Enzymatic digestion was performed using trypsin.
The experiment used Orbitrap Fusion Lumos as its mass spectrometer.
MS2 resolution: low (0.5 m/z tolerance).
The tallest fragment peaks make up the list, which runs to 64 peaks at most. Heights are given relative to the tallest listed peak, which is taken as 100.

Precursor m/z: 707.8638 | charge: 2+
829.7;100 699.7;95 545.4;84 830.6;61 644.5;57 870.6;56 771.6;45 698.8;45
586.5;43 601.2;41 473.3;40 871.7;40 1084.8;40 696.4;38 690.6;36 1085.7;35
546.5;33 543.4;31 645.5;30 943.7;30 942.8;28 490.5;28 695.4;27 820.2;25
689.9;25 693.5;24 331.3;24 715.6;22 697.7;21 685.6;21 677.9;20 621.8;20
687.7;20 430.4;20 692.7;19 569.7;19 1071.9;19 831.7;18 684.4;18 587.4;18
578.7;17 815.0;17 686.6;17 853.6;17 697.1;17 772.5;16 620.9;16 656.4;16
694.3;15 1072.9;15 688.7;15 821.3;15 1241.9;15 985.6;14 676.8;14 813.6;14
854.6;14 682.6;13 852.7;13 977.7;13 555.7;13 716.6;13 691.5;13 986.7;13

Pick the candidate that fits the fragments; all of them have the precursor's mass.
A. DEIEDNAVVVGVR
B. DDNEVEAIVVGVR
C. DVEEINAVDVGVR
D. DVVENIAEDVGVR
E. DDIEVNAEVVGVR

C, i.e. DVEEINAVDVGVR. Match counts for b and y ions: 7 for A, 4 for B, 15 for C, 7 for D and 8 for E.

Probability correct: 99%
Peak identities: y3 = 331.3, y4 = 430.4, y5 = 545.4, y6 = 644.5, y7 = 715.6, y8 = 829.7, y9 = 942.8, y11++ = 601.2, b4 = 473.3, b5 = 586.5, b7 = 771.6, b8 = 870.6, b9 = 985.6, b10 = 1084.8, b8-NH3 = 853.6, p-H2O++ = 698.8, y5 iso1 = 546.5, b5 iso1 = 587.4, y6 iso1 = 645.5, y7 iso1 = 716.6, b7 iso1 = 772.5, y8 iso1 = 830.6, b8 iso1 = 871.7